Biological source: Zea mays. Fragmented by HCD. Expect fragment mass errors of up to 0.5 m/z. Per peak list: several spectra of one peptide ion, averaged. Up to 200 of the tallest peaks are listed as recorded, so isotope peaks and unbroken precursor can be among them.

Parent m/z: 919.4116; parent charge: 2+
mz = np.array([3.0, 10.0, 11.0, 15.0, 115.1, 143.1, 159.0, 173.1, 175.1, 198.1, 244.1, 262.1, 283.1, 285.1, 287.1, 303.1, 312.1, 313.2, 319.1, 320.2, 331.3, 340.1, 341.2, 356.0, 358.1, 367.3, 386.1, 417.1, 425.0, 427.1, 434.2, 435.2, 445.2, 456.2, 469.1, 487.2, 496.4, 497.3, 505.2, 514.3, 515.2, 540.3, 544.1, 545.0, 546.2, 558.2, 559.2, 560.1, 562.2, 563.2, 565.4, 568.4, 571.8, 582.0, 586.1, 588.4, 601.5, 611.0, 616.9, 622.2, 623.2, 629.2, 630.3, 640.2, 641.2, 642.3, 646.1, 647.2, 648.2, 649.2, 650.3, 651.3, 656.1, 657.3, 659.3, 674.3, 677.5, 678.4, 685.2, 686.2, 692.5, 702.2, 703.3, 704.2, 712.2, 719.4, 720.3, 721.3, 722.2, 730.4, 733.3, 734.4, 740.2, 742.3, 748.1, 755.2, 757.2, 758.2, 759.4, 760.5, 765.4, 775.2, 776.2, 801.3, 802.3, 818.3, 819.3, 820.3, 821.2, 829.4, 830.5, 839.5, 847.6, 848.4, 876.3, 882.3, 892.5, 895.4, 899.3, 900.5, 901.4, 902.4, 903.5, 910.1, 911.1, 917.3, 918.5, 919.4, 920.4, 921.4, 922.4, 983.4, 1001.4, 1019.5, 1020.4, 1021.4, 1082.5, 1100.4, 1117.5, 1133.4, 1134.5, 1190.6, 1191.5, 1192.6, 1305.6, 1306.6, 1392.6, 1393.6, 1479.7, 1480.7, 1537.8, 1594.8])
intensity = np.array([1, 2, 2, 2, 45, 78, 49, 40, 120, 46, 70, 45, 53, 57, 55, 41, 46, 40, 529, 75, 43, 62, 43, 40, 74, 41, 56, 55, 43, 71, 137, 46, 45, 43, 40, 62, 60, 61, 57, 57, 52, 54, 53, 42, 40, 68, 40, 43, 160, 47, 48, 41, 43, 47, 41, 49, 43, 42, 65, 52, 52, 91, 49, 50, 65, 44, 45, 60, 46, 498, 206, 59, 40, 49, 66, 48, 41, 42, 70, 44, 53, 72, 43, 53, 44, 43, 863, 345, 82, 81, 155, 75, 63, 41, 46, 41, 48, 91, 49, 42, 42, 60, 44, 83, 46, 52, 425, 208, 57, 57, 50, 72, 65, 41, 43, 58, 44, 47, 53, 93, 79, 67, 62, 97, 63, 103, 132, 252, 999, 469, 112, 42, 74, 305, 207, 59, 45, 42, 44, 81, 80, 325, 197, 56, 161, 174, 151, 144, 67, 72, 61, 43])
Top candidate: AATGGSSDGNVTVASQ[Deamidated]DGSR 98%
Share of listed intensity explained: 28%
Order not fixed by the main ion series: V13-A14, S15-Q16
Peaks accounted for: 175.1 is y1, 262.1 is y2, 319.1 is y3, 434.2 is y4, 650.3 is y6, 820.3 is y8, 921.4 is y9, 1134.5 is y11, 1191.5 is y12, 1306.6 is y13, 1393.6 is y14, 1480.7 is y15, 143.1 is b2, 244.1 is b3, 358.1 is b5, 445.2 is b6, 647.2 is b8, 818.3 is b10, 917.3 is b11, 839.5 is y18-H2O^2+, 283.1 is b4-H2O, 340.1 is b5-H2O, 427.1 is b6-H2O, 514.3 is b7-H2O, 629.2 is b8-H2O, 801.3 is b10-NH3, 899.3 is b11-H2O, 1001.4 is b12-NH3, 1100.4 is b13-NH3, 115.1 is a2, 435.2 is y4 M+1, 630.3 is b8-H2O M+1, 651.3 is y6 M+1, 821.2 is y8 M+1, 922.4 is y9 M+1, 1192.6 is y12 M+1